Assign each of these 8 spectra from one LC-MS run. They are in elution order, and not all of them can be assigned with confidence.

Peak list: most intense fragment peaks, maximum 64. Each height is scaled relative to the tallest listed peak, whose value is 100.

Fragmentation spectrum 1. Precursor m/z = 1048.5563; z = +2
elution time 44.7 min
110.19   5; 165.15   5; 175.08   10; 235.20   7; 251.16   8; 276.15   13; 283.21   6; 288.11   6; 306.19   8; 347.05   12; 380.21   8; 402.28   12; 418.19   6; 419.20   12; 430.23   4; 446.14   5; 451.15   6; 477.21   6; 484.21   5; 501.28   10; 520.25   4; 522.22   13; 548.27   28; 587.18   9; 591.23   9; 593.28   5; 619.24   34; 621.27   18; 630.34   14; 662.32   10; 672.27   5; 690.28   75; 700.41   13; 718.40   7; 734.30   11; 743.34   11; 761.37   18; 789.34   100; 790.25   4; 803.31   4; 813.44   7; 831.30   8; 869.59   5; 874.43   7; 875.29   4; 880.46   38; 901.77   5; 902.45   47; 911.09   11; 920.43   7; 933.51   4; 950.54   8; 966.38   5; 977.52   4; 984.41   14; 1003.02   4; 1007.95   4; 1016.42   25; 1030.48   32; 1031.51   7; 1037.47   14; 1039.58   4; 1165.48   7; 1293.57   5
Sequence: M[+15.9949]QAASGQLQQSHLLK[+57.0215]QVR (highly likely)
Fragment ions: 175.08 [y1]; 402.28 [y3]; 587.18 [y4]; 700.41 [y5]; 813.44 [y6]; 950.54 [y7]; 1037.47 [y8]; 1165.48 [y9]; 1293.57 [y10]; 911.09 [y16++]; 276.15 [b2]; 347.05 [b3]; 418.19 [b4]; 690.28 [b7]; 803.31 [b8]; 933.51 [y7-NH3]; 672.27 [b7-H2O]; 477.21 [a5]; 662.32 [a7]; 1039.58 [prec-H2O++]; 110.19 [immonium H]

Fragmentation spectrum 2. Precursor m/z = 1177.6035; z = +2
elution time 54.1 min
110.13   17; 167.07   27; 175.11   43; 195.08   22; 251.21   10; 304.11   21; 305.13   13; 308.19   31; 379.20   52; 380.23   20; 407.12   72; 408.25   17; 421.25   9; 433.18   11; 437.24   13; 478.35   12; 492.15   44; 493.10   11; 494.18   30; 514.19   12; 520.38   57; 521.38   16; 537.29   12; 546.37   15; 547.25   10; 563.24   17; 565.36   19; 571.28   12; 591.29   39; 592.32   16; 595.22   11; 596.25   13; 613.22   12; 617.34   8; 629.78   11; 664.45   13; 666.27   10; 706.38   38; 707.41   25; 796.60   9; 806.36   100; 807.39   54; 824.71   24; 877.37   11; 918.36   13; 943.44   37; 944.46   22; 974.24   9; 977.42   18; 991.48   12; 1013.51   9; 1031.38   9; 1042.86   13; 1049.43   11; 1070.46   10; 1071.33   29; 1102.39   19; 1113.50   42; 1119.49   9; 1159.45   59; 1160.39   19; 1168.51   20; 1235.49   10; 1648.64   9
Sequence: VIGHLAN[+0.9840]GNLEYKHPYLEER at M+1 (highly likely)
Fragment ions: 175.11 [y1]; 304.11 [y2]; 433.18 [y3]; 546.37 [y4]; 806.36 [y6]; 943.44 [y7]; 974.24 [y16++]; 407.12 [b4]; 520.38 [b5]; 591.29 [b6]; 706.38 [b7]; 877.37 [b9]; 1119.49 [b11]; 195.08 [b2-H2O]; 379.20 [a4]; 563.24 [a6]; 1071.33 [y18++ or y8]; 110.13 [immonium H]; 408.25 [b4 iso1]; 521.38 [b5 iso1]; 592.32 [b6 iso1]; 807.39 [y6 iso1]; 944.46 [y7 iso1]

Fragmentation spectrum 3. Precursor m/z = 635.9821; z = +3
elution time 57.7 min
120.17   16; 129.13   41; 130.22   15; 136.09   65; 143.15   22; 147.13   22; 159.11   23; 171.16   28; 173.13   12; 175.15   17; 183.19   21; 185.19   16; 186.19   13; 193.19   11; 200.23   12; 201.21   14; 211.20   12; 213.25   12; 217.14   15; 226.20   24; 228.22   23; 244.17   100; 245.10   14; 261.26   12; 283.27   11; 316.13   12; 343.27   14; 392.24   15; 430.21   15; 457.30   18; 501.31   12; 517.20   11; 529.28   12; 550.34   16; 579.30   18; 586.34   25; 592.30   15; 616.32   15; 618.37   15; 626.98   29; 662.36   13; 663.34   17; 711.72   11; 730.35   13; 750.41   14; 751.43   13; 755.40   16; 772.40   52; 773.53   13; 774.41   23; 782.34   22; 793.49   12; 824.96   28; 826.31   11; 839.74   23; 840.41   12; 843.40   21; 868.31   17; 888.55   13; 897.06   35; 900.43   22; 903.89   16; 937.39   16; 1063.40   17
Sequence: INN[+0.9840]GKTDVYQWENVPK (highly likely)
Fragment ions: 147.13 [y1]; 244.17 [y2]; 343.27 [y3]; 457.30 [y4]; 586.34 [y5]; 772.40 [y6]; 900.43 [y7]; 840.41 [y14++]; 897.06 [y15++]; 228.22 [b2]; 843.40 [b8]; 129.13 [y1-H2O]; 226.20 [y2-H2O]; 755.40 [y6-NH3]; 200.23 [a2]; 782.34 [b13++ or y13++]; 136.09 [immonium Y]; 159.11 [immonium W]; 773.53 [y6 iso1]

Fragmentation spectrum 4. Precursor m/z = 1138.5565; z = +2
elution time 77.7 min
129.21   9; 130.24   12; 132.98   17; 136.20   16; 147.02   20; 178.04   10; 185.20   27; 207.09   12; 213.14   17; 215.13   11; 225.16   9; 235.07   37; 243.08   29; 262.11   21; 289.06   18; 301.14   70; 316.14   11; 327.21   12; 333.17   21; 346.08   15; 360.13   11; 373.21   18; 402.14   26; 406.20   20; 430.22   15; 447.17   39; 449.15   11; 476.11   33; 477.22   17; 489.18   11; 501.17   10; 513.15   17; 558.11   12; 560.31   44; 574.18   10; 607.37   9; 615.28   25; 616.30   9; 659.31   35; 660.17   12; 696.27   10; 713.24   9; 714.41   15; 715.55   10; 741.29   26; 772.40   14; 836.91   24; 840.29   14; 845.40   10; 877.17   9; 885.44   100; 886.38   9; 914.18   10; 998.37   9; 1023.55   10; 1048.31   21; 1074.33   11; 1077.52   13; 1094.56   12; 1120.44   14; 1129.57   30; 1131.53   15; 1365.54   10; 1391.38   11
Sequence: [+42.0106]-AEYTPHVDTGDYIIVLNADK (more likely than not)
Fragment ions: 147.02 [y1]; 262.11 [y2]; 333.17 [y3]; 447.17 [y4]; 560.31 [y5]; 659.31 [y6]; 772.40 [y7]; 836.91 [y15++]; 243.08 [b2]; 406.20 [b3]; 741.29 [b6]; 840.29 [b7]; 696.27 [b12++]; 316.14 [y3-NH3]; 225.16 [b2-H2O]; 489.18 [b4-H2O]; 215.13 [a2]; 713.24 [a6]; 885.44 [y8 or y16++]; 1129.57 [prec-H2O++]; 660.17 [y6 iso1]

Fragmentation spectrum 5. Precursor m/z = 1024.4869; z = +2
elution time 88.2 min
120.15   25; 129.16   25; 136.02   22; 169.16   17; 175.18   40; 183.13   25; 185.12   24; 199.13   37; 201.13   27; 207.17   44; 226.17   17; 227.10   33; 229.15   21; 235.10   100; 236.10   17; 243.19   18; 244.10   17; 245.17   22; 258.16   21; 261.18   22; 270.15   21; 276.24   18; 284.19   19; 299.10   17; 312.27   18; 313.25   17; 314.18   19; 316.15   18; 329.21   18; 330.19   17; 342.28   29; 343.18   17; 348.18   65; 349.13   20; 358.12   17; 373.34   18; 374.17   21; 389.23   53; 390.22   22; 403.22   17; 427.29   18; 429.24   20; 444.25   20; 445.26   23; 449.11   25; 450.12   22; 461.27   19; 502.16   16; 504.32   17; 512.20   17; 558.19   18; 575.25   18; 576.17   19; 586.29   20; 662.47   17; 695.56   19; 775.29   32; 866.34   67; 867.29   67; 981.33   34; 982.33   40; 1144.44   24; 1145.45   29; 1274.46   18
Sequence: SFLLDAGAEYN[+0.9840]GYAADLTR (highly likely)
Fragment ions: 175.18 [y1]; 276.24 [y2]; 389.23 [y3]; 504.32 [y4]; 575.25 [y5]; 866.34 [y8]; 981.33 [y9]; 1144.44 [y10]; 235.10 [b2]; 348.18 [b3]; 461.27 [b4]; 576.17 [b5]; 775.29 [b8]; 207.17 [a2]; 558.19 [b5-H2O or y5-NH3]; 120.15 [immonium F]; 136.02 [immonium Y]

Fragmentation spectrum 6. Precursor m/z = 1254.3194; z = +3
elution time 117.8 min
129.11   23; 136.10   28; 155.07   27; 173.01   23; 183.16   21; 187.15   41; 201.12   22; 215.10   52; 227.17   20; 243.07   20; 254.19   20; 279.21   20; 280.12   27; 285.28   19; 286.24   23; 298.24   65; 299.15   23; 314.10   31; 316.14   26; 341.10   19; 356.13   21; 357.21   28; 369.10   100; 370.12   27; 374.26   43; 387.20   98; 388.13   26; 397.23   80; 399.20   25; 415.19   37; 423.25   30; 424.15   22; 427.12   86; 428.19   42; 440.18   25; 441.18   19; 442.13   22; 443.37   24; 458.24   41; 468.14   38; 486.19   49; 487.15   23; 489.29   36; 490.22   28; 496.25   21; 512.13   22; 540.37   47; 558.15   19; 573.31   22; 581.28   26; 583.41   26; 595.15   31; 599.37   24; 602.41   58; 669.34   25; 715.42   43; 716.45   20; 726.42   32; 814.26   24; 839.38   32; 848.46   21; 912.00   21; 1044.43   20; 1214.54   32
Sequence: VDVTAPSLEIEGLYDATGTAVDIESGTGK[+57.0215]VIIDNLK (less likely)
Fragment ions: 374.26 [y3]; 489.29 [y4]; 602.41 [y5]; 715.42 [y6]; 1214.54 [y11]; 1044.43 [y20++]; 215.10 [b2]; 314.10 [b3]; 415.19 [b4]; 486.19 [b5]; 583.41 [b6]; 129.11 [y1-H2O]; 356.13 [y3-H2O]; 357.21 [y3-NH3]; 397.23 [b4-H2O]; 187.15 [a2]; 286.24 [a3]; 136.10 [immonium Y]; 716.45 [y6 iso1]

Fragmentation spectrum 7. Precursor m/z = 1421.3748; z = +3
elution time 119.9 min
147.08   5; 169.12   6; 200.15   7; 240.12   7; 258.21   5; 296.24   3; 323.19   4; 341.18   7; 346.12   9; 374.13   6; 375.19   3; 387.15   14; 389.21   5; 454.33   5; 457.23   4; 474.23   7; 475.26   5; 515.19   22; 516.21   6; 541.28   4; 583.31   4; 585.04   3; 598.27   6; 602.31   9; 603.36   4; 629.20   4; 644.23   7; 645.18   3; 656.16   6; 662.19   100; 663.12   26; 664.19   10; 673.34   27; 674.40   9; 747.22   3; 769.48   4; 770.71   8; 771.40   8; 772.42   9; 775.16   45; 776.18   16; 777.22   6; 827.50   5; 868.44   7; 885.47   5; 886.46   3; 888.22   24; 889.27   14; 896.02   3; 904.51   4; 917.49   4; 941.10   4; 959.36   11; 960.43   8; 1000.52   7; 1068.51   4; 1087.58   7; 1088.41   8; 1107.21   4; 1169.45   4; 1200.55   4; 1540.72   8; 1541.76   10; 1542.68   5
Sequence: C[+39.9949]GDAQM[+15.9949]LLAEEQTQLAHLNNTAVTIPAATLSDLVAQQAQK (more likely than not)
Fragment ions: 147.08 [y1]; 346.12 [y3]; 474.23 [y4]; 602.31 [y5]; 673.34 [y6]; 772.42 [y7]; 885.47 [y8]; 1000.52 [y9]; 1087.58 [y10]; 1200.55 [y11]; 1540.72 [y15]; 771.40 [y15++]; 827.50 [y16++]; 387.15 [b4]; 515.19 [b5]; 662.19 [b6]; 775.16 [b7]; 888.22 [b8]; 959.36 [b9]; 1088.41 [b10]; 1169.45 [b21++]; 457.23 [y4-NH3]; 868.44 [y8-NH3]; 644.23 [b6-H2O]; 747.22 [a7]; 516.21 [b5 iso1]; 603.36 [y5 iso1]; 663.12 [b6 iso1]; 674.40 [y6 iso1]; 776.18 [b7 iso1]; 886.46 [y8 iso1]; 889.27 [b8 iso1]; 960.43 [b9 iso1]

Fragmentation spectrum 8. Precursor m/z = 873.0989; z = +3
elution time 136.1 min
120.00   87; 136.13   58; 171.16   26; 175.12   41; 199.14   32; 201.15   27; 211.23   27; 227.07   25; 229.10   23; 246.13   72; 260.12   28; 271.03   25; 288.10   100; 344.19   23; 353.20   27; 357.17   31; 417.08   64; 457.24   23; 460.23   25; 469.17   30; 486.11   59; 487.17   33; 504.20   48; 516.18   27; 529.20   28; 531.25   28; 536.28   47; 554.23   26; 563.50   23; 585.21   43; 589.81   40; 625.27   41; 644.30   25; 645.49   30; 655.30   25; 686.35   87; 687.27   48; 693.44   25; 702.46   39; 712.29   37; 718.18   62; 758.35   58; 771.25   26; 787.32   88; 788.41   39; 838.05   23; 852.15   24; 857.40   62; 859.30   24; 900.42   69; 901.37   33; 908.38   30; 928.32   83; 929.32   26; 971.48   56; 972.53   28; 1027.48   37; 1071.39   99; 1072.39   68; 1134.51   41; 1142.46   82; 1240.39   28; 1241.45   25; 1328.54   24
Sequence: DHDTGVSPVFAGGIEYAITPEIATR at M+1 (less likely)
Fragment ions: 175.12 [y1]; 460.23 [y4]; 686.35 [y6]; 787.32 [y7]; 900.42 [y8]; 971.48 [y9]; 1134.51 [y10]; 469.17 [b4]; 625.27 [b6]; 712.29 [b7]; 908.38 [b9]; 1240.39 [b13]; 859.30 [b17++]; 120.00 [immonium F]; 136.13 [immonium Y]; 687.27 [y6 iso1]; 788.41 [y7 iso1]; 901.37 [y8 iso1]; 972.53 [y9 iso1]; 1241.45 [b13 iso1]

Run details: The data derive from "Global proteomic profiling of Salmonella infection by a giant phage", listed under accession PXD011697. The biological material was derived from Salmonella phage SPN3US. Experimental condition: material: cells; medium: M9CA medium with glucose. The sample was digested using trypsin. The data come from Orbitrap Fusion Lumos. Low-resolution MS/MS; allow 0.5 m/z on fragment masses.